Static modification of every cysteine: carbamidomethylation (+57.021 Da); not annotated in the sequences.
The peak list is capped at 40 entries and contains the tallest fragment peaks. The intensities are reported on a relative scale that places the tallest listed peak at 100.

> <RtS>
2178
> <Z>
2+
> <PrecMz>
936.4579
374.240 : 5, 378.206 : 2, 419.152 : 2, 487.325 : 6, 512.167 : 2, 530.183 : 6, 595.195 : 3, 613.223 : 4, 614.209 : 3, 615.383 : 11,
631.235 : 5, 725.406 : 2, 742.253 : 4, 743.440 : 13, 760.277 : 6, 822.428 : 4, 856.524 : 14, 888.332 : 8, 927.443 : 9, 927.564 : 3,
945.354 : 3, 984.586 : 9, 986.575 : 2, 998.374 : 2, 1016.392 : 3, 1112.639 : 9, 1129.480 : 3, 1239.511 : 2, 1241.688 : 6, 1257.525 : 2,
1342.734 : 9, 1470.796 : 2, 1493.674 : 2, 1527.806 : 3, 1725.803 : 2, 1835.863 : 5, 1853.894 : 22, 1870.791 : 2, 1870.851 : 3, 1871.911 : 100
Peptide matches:
1. N(+0.98)DNGQTEQGALQQLNIK 0.70
2. NDN(+0.98)GQTEQGALQQLNIK 0.30
Peak annotations under the best match:
374.240: y3
487.325: y4
512.167: b5-H2O
530.183: b5
613.223: b6-H2O
614.209: b6-NH3
615.383: y5
631.235: b6
743.440: y6
760.277: b7
856.524: y7
888.332: b8
927.443: precursor-H2O++
927.564: y8
945.354: b9
984.586: y9
998.374: b10-H2O
1016.392: b10
1112.639: y10
1129.480: b11
1239.511: b12-H2O
1241.688: y11
1257.525: b12
1342.734: y12
1470.796: y13
1527.806: y14
1725.803: b16
1871.911: precursor

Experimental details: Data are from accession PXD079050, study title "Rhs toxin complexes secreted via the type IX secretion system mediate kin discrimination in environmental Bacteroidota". The sample under study is from Chryseobacterium nematophagum. Recorded for this sample: material: culture supernatant (secreted proteins); genotype: wild type; time: overnight culture; extract: TCA precipitation. Peptides were generated by digestion with trypsin. The instrument in this experiment was timsTOF HT.